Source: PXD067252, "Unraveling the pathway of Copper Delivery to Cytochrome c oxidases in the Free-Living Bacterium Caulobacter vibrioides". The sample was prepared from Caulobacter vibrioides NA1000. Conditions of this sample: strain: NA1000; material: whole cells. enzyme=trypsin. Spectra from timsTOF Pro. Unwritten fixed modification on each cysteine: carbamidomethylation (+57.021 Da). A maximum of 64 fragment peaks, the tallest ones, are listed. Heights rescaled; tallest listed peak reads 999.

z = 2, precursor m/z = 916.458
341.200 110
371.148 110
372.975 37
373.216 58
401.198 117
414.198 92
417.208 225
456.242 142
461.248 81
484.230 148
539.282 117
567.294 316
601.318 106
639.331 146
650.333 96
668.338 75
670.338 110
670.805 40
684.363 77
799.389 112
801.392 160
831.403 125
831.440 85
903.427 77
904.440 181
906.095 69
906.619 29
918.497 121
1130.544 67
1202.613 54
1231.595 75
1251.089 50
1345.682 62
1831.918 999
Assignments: y3 (341.20), y5 (567.29), b6 (601.32), y6-H2O (650.33), y6 (668.34), b7-H2O (684.36), b8-H2O (799.39), y7 (831.40), y10 (1130.54), y11 (1231.60), precursor (1831.92)
Assignment: VESTAITDIAYTPEHGK - 90%
Modifications: none; Matched intensity: 48%; Bonds covered: 6 of 16; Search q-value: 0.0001; Source protein: KTSC domain protein (CCNA_00127, A0A0H3C3U1); Position in protein: 3-19